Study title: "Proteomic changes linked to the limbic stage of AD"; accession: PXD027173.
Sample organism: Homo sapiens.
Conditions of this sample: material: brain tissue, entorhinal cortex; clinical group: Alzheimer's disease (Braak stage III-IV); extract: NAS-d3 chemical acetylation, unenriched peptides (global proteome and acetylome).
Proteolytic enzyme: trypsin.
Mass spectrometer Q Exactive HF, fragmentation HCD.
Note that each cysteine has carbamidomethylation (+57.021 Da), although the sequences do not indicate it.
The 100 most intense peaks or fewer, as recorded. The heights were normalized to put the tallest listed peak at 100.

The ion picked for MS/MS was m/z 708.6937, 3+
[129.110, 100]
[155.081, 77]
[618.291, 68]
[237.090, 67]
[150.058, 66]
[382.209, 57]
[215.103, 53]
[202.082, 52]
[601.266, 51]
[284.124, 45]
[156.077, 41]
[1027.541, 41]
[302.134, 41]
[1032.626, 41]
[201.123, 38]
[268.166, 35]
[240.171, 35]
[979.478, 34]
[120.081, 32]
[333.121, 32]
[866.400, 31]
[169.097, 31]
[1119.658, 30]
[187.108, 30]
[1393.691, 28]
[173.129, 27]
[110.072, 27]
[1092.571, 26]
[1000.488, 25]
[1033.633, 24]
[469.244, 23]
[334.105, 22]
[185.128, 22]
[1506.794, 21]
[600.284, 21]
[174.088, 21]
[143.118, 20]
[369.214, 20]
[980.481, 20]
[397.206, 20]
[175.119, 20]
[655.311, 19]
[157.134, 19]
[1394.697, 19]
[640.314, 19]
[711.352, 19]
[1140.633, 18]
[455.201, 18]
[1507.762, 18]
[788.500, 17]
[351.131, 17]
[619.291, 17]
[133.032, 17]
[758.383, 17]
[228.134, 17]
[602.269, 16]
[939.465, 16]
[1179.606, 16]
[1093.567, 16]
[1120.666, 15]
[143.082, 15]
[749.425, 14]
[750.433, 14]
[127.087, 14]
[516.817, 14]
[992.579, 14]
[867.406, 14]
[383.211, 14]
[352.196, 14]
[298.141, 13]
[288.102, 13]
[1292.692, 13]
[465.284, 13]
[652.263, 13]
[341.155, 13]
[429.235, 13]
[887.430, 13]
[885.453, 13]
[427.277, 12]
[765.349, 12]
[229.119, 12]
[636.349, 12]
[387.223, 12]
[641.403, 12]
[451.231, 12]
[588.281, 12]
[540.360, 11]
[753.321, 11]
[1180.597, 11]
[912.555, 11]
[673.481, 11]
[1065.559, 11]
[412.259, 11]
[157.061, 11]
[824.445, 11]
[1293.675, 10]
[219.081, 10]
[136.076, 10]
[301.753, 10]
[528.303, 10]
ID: VDSILLTHIGDDNLPGINSM, 90%
Error: +1.1 ppm; Explained intensity: 36%; Organism: Homo sapiens; Measured neutral mass: 2123.059 Da; Cleavage: one end was not made by the enzyme; Order taken from the database: V1-D2, L6-I9, G10-N13, P15-I17
Annotation:
| m/z | ion |
|---|---|
| 110.07 | imm(H) |
| 150.06 | y1 |
| 187.11 | a2 |
| 215.10 | b2 |
| 219.08 | y2-H2O |
| 237.09 | y2 |
| 268.17 | int(LPG) |
| 284.12 | b3-H2O |
| 302.13 | b3 |
| 333.12 | y3-H2O |
| 334.11 | y3-NH3 |
| 351.13 | y3 |
| 352.20 | int(LTH) |
| 382.21 | int(NLPG) |
| 383.21 | int(NLPG) M+1 |
| 397.21 | b4-H2O |
| 429.24 | int(DSIL) |
| 465.28 | int(LLTH) |
| 469.24 | int(PGINS) |
| 528.30 | b5 |
| 600.28 | y6-H2O |
| 601.27 | y6-NH3 |
| 602.27 | y6-NH3 M+1 |
| 618.29 | y6 |
| 619.29 | y6 M+1 |
| 992.58 | b9 |
| 1393.69 | b13 |
| 1394.70 | b13 M+1 |